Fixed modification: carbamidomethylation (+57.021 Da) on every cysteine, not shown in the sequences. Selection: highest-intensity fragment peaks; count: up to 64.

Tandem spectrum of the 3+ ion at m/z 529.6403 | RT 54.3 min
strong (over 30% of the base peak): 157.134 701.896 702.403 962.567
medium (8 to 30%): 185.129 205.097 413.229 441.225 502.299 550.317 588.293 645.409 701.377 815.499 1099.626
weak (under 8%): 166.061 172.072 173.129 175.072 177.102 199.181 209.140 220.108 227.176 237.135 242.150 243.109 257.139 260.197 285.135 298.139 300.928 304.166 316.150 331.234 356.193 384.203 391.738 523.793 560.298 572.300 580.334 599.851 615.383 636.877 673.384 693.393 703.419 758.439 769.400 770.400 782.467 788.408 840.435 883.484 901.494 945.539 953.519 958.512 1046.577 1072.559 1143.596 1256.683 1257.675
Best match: AIGFVHFLSIGNAIK
How sure: 0.99
Next best: none
Molecular formula: C76H119N19O18 | Mass error: +0.6 ppm | Share of listed intensity explained: 74% | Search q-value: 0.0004
Assignments: 157.134 a2; 702.403 y13^2 M+1; 701.896 y13^2; 962.567 y9; 550.317 y10^2; 815.499 y8; 185.129 b2; 441.225 internal-GFVH; 1099.626 y10; 502.299 y5; 205.097 internal-GF; 285.135 internal-HF; 260.197 y2; 237.135 internal-VH; 615.383 y6; 177.102 internal-GF-28; 599.851 y11^2; 384.203 internal-FVH; 673.384 y12^2; 257.139 internal-HF-28; 945.539 y9-17; 331.234 y3; 1256.683 b12; 209.140 internal-VH-28; 304.166 internal-GFV; 242.150 b3; 243.109 internal-GNA; 758.439 y14^2; 356.193 internal-IGNA; 172.072 internal-GN

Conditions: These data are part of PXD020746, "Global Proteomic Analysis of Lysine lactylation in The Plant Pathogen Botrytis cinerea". The sample: organism: Botrytis cinerea; strain: B05.10; material: mycelium; genotype: wild type; medium: YEPD; extract: anti-lactyllysine enriched tryptic peptides. Protease for the digest: trypsin. Instrument used: Q Exactive HF. Fragmentation used: HCD.